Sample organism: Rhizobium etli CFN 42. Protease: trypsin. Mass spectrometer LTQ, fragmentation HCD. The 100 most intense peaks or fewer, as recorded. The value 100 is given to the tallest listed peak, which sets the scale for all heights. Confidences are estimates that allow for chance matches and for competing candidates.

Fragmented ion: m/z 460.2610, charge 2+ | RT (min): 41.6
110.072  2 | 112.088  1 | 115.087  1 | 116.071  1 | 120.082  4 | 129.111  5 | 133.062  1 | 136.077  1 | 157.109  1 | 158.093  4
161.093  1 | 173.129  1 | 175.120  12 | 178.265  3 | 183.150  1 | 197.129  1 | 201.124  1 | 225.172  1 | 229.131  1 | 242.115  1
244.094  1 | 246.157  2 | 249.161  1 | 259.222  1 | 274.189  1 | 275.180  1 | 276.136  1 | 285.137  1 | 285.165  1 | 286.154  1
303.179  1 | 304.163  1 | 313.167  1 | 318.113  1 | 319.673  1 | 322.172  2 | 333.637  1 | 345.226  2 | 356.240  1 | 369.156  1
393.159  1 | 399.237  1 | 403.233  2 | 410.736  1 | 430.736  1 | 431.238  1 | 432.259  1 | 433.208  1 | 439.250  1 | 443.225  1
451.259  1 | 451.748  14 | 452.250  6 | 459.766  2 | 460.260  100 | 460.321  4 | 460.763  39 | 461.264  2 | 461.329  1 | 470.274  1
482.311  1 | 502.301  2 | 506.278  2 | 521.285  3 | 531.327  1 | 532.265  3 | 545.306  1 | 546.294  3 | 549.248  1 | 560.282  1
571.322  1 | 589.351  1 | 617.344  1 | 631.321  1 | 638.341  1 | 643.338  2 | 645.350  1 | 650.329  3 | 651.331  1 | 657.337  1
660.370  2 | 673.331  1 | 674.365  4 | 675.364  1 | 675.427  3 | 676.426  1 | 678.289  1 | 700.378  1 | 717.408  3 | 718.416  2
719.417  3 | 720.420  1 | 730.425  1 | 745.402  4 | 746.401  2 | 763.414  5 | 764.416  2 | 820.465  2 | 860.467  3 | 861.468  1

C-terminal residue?
Arginine, R.

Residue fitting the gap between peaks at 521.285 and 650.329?
For a gap of 129.044, the match is glutamate (E), with residue mass 129.043.

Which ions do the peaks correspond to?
[(175.12, "y1+ +R"), (246.16, "y2+ +A"), (303.18, "y3+ +G"), (521.29, "y5+ +AF"), (650.33, "y6+ +E"), (763.41, "y7+ +L"), (399.24, "b3+ +RLE"), (470.27, "b4+ +A"), (617.34, "b5+ +F"), (674.37, "b6+ +G"), (745.40, "b7+ +A"), (157.11, "y1-H2O+"), (158.09, "y1-NH3+"), (229.13, "y2-NH3+"), (286.15, "y3-NH3+"), (657.34, "b6-NH3+"), (589.35, "a5+"), (717.41, "a7+"), (451.26, "precursor-H2O++"), (451.75, "precursor-NH3++"), (460.26, "precursor++"), (276.14, "int. AFG"), (112.09, "imm. R-NH3"), (120.08, "imm. F"), (452.25, "precursor-NH3++ M+1"), (460.76, "precursor++ M+1"), (461.26, "precursor++ M+2"), (651.33, "y6+ M+1"), (675.36, "b6+ M+1"), (718.42, "a7+ M+1"), (746.40, "b7+ M+1"), (764.42, "y7+ M+1")]

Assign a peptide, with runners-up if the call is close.
RLEAFGAR
Match probability: 99%

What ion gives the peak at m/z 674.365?
m/z 674.365 is assigned as b6+, that is, the first 6 residues (RLEAFG), charge 1+.

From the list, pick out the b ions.
b3, b4, b5, b6 and b7.

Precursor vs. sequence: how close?
Since the calculated m/z is 460.2591, the error works out to +4.2 ppm.

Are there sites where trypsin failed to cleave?
1; cleavage was missed after R1.